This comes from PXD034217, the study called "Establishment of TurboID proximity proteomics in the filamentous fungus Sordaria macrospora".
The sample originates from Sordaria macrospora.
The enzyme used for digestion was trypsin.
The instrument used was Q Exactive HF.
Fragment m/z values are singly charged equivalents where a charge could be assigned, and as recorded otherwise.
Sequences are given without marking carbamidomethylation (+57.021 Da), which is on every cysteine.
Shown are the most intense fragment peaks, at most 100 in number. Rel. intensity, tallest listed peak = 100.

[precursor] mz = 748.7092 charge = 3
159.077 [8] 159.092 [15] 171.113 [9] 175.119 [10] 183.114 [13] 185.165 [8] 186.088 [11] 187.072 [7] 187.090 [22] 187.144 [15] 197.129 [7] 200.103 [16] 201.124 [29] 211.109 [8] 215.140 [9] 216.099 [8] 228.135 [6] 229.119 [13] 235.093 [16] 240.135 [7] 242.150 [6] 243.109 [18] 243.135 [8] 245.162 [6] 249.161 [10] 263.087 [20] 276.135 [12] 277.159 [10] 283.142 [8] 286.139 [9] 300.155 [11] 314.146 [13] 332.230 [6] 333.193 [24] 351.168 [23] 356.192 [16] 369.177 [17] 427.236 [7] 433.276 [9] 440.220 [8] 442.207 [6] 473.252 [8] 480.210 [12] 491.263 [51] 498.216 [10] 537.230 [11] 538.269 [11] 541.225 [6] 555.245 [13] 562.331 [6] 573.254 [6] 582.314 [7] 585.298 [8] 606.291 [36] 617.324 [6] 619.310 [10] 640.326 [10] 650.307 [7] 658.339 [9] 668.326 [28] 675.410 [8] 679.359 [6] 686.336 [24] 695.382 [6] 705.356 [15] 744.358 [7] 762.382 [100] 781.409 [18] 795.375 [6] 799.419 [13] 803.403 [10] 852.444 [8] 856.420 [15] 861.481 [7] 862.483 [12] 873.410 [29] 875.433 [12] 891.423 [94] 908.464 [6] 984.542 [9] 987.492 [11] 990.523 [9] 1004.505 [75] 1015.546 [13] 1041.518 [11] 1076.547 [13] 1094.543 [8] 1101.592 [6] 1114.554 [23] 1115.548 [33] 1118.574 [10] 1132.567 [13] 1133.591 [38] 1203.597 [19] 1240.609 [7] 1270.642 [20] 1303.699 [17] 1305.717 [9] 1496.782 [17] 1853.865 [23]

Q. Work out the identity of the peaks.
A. 159.077 GT internal, 159.092 W immonium, 171.113 GI internal, 186.088 GQ internal, 187.072 EG internal, 200.103 QA internal, 201.124 a2, 211.109 b2-H2O, 215.140 IE-CO internal, 228.135 LGG internal, 229.119 b2, 242.150 QI internal, 243.109 GGQ internal, 243.135 IE internal, 286.139 b3, 300.155 EGI internal, 314.146 GGQA internal, 333.193 y2, 356.192 LGGQ internal, 369.177 b4-H2O, 473.252 y4-H2O, 491.263 y4, 498.216 b5-H2O, 555.245 b6-H2O, 573.254 b6, 606.291 y5, 658.339 a7, 668.326 b7-H2O, 686.336 b7, 705.356 y6, 744.358 y7-H2O, 762.382 y7, 781.409 b8-H2O, 799.419 b8, 873.410 y8-H2O, 891.423 y8, 987.492 y9-NH3, 1004.505 y9, 1041.518 b11, 1094.543 b12-H2O, 1114.554 y10-H2O, 1115.548 y10-NH3, 1132.567 y10, 1203.597 y11, 1240.609 b13

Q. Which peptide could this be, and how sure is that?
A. EVGTEGILGGQAQIEGVDGTWK (prob. 99%)